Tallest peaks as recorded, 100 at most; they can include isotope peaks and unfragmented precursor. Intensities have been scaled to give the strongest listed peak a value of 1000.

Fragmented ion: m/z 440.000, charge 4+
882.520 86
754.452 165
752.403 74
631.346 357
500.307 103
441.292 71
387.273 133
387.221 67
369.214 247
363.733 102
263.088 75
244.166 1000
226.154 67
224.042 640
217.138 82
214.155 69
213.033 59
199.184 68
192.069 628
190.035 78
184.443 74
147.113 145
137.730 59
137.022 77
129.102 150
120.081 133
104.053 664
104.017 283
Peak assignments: 147.113: y1+, 244.166: y2+, 387.221: y3+, 500.307: y4+, 631.346: y5+, 754.452: b6+, 882.520: b7+, 129.102: y1-H2O+, 226.154: y2-H2O+, 369.214: y3-H2O+, 263.088: int MM, 104.053: imm M
Proposed peptide: KRNEILQLMMIE[Methyl]PK
Posterior probability: 90%
Formula: C77H137N21O21S2; Theoretical neutral mass: 1755.9739 Da; Matched intensity: 54%; Cleavages seen: 7 of 13; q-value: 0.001; Source protein: Vegetative protein 296 (sufC, P80866); Location: 154-167

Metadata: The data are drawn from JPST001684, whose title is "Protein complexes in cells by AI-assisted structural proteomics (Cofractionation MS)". Sample organism: Bacillus subtilis subsp. subtilis str. 168. Conditions of this sample: strain: 168. The enzyme used for digestion was trypsin. Analysis was carried out on Q Exactive.